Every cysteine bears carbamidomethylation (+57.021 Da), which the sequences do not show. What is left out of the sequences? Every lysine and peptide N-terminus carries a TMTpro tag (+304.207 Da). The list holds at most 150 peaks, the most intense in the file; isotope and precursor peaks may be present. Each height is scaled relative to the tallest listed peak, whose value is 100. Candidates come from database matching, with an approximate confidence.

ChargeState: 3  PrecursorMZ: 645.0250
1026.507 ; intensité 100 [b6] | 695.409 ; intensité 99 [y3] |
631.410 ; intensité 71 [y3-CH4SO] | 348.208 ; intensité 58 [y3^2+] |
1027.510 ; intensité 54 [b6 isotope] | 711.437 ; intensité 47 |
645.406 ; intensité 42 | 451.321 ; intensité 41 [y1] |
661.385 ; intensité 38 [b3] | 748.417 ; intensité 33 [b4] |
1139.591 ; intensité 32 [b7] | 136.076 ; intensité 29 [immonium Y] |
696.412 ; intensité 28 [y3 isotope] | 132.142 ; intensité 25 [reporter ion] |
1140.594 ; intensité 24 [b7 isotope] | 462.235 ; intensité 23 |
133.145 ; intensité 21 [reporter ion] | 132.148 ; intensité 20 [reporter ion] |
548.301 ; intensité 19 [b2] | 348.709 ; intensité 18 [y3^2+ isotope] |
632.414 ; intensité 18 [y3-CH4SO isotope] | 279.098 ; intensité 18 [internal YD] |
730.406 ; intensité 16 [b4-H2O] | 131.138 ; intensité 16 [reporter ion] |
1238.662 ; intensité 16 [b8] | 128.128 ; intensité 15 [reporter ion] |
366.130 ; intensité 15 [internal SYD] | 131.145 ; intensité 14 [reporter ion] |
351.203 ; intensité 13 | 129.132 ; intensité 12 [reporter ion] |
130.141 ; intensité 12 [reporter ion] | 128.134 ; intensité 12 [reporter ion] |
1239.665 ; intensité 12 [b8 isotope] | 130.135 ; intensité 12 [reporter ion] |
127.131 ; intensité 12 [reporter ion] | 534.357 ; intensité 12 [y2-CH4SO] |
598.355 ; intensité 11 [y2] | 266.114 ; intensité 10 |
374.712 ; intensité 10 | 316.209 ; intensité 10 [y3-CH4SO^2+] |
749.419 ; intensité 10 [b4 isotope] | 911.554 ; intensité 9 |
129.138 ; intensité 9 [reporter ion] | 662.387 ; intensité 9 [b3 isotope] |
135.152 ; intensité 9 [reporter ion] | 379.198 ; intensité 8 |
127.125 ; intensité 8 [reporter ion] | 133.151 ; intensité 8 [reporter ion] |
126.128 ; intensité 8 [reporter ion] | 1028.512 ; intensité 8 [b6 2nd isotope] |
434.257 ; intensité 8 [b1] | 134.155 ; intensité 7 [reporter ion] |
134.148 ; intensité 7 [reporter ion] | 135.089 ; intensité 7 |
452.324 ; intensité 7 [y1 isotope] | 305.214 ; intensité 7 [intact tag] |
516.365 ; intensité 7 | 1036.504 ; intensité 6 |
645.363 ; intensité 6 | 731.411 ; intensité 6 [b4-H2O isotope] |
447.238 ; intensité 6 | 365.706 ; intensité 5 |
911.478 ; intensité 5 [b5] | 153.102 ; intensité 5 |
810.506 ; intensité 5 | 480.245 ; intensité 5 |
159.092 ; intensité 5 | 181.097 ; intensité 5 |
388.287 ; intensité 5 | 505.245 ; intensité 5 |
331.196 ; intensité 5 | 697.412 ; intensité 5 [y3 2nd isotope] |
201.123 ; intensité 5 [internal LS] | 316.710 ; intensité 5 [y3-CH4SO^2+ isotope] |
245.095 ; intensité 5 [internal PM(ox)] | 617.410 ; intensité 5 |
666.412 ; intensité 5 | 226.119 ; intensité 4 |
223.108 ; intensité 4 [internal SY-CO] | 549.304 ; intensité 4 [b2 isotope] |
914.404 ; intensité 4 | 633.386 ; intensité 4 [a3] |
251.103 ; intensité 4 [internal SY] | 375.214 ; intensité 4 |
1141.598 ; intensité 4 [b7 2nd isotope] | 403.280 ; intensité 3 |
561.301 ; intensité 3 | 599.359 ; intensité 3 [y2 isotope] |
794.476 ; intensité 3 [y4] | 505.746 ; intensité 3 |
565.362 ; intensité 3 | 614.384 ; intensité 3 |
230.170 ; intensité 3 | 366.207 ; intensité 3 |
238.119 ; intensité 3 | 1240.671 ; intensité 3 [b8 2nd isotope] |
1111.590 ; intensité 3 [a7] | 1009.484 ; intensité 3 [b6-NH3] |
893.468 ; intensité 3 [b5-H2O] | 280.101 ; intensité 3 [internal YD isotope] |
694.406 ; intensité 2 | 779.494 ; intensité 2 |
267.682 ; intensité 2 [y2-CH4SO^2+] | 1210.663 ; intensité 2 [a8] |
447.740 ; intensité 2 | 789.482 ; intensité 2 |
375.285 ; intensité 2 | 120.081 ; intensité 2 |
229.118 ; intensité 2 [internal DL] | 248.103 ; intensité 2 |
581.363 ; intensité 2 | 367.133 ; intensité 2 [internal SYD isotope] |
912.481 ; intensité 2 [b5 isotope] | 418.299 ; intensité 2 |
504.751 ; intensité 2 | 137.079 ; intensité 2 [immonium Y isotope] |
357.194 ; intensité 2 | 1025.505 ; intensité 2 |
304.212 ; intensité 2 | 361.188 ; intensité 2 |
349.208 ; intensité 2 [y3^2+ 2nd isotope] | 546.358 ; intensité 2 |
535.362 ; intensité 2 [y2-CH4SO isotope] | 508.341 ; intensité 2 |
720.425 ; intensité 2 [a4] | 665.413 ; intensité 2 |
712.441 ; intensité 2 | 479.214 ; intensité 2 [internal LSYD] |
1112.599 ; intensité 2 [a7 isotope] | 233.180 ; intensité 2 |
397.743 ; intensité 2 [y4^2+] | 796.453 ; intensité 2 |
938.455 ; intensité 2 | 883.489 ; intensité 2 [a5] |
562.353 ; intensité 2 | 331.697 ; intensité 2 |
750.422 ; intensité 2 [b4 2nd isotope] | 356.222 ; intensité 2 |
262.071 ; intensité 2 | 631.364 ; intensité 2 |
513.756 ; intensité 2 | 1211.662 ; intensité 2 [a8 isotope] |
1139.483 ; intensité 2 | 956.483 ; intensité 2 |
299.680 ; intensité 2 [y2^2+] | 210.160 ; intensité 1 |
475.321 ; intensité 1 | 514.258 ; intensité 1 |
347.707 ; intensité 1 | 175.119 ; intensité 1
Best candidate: ENLSYDLVPM(ox)K
Confidence: 0.99
Runners-up: none found
PTMs: oxidation on M10
Elemental formula: C74[13C]14H143N15[15N]4O26S
Share of listed intensity explained: 77%
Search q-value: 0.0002
Protein: Heat shock protein 105 kDa (Hsph1, Q61699)
Neutral mass: 1932.053 Da
Order not fixed by the main ion series: none

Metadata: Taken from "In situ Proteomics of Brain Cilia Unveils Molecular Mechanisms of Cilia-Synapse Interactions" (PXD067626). The sample material stems from Mus musculus. Experimental condition: extract: streptavidin-enriched biotinylated proteins; fraction: fraction 6. Digestion of the proteins employed trypsin. Fragmentation type: HCD.